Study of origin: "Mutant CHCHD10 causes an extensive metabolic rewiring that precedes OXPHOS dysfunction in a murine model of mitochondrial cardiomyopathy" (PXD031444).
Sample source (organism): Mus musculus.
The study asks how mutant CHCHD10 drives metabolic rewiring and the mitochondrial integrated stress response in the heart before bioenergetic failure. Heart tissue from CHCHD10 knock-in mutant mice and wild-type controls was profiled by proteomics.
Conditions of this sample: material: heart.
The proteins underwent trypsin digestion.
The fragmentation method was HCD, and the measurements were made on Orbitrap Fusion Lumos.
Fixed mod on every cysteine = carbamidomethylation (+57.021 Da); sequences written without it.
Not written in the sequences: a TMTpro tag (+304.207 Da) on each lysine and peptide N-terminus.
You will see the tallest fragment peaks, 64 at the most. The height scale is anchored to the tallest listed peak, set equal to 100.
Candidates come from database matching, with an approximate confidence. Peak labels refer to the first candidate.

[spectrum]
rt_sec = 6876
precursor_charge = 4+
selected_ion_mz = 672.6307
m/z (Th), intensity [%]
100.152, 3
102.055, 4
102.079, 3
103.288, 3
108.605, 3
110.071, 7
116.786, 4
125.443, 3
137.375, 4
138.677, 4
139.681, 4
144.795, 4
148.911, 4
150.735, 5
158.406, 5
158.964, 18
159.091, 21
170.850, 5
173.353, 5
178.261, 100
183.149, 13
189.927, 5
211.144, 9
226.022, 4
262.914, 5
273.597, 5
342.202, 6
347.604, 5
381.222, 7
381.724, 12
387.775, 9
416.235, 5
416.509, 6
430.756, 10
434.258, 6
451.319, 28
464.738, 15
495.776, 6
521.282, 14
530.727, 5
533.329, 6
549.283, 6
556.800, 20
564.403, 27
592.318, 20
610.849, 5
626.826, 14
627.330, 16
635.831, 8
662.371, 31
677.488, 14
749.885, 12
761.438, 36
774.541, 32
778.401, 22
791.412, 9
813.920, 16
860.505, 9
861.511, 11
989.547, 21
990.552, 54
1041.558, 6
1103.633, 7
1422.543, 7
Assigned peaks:
ion	m/z
y1 +K	451.319
y2 +L	564.403
y3 +L	677.488
y4 +P	774.541
y4(2+)	387.775
b1 +E	434.258
b2 +D	549.283
b3 +L	662.371
b4 +E	791.412
b5(2+) +H	464.738
b6 +L	1041.558
b6(2+)	521.282
b7(2+) +A	556.800
b8(2+) +A	592.318
b9(2+) +S	635.831
b11(2+) +LD	749.885
b12(2+) +G	778.401
b13(2+) +A	813.920
b9-H2O(2+)	626.826
int PL-CO	183.149
int PL	211.144
Imm-E	102.055
Imm-H	110.071
Imm-W	159.091
b9-H2O(2+) iso1	627.330
Proposed sequence: EDLEHLAASLDGAWTPLLK
Match confidence: almost certain
Other candidates: none
Modified residues: only the fixed ones; Molecular formula: C110[13C]14H197N25[15N]4O36; Calculated monoisotopic mass: 2686.4827 Da; Share of listed intensity explained: 48%; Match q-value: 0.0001; Stretches of unproven order: L10-D11, W14-T15